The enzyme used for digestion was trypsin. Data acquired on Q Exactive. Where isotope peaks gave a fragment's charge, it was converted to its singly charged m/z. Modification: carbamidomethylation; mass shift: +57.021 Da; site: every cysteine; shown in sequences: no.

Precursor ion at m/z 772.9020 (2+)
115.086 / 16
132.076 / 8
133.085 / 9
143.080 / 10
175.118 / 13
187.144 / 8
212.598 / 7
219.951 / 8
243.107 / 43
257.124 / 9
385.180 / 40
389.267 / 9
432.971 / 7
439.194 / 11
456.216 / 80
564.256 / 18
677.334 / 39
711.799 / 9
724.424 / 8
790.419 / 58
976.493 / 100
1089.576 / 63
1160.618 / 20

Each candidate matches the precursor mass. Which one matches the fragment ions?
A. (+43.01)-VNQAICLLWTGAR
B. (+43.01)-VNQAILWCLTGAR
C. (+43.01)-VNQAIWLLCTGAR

(C)

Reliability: strong
Peak labels: {"a1": 115.086, "b1": 143.080, "y1": 175.118, "internal NQ": 243.107, "b2": 257.124, "b3": 385.180, "b4-17": 439.194, "b4": 456.216, "y5": 564.256, "y6": 677.334, "y7": 790.419, "y8": 976.493, "y9": 1089.576, "y10": 1160.618}